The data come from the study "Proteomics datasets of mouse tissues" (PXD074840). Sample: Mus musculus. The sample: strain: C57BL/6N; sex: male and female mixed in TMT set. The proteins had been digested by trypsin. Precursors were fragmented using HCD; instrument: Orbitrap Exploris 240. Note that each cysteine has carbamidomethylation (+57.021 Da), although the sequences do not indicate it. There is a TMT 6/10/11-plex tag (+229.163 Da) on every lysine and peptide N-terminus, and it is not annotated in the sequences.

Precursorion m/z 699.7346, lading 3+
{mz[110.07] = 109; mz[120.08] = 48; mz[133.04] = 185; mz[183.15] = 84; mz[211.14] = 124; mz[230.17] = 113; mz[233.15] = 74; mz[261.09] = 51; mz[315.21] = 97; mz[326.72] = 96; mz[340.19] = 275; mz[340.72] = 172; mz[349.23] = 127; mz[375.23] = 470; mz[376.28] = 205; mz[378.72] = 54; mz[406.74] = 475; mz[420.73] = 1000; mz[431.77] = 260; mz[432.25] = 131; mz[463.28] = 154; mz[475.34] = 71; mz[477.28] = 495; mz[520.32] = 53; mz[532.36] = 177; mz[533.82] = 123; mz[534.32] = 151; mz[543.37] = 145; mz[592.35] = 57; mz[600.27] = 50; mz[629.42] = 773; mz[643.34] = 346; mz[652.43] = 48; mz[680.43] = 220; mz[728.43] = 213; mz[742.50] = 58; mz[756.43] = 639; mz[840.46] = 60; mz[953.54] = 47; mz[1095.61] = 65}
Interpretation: MAPNIPLEMELPGVK
P(correct): 99%
Organism: Mus musculus
Residues the ladder does not order: M1-A2, P3-N4, P6-E8, M9-E10
Marked peaks: 629.42 is y4 | 756.43 is b5 | 643.34 is b4 | 340.19 is int. PLE | 728.43 is a5 | 376.28 is y1 | 532.36 is y3 | 432.25 is b2 | 230.17 is tag ion | 315.21 is y4^2+ | 475.34 is y2 | 1095.61 is b8 | 742.50 is y5 | 600.27 is int. PLEME